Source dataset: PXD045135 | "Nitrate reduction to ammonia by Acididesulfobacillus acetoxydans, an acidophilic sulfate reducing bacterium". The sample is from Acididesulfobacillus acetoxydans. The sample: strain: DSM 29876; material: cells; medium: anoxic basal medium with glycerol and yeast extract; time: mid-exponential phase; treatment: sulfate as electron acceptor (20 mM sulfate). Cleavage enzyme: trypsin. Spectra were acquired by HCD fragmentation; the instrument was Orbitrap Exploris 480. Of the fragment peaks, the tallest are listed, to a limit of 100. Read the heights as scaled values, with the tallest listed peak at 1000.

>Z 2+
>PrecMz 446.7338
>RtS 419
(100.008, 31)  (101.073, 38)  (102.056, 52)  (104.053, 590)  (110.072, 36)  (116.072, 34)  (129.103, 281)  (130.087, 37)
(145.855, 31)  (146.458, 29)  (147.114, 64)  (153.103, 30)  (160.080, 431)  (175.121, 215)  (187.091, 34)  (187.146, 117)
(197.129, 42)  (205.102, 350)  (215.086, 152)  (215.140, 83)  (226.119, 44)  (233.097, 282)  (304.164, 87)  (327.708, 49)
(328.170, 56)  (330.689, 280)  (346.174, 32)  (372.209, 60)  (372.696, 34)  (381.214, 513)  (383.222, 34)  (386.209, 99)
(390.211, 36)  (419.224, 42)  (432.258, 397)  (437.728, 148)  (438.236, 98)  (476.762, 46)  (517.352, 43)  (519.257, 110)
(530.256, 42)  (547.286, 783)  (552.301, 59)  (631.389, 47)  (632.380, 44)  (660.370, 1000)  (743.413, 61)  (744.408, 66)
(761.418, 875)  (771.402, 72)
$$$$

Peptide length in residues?
Its length is 7 residues.

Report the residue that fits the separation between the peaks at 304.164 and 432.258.
Delta = 128.094; match: lysine (K) (residue mass 128.095).

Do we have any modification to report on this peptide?
No reportable modification.

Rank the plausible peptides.
MTLDKER (prob. 0.99)

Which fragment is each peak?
{"y1": 175.121, "y2": 304.164, "y3": 432.258, "y4": 547.286, "y5": 660.370, "y5^2+": 330.689, "y6": 761.418, "y6^2+": 381.214, "b2": 233.097, "y4-NH3": 530.256, "y6-H2O": 743.413, "y6-H2O^2+": 372.209, "y6-NH3^2+": 372.696, "b2-H2O": 215.086, "b3-H2O": 328.170, "a2": 205.102, "precursor-H2O^2+": 437.728, "int TL-CO": 187.146, "int TL-H2O": 197.129, "int TL": 215.140, "imm E": 102.056, "imm M": 104.053}

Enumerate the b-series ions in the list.
b2.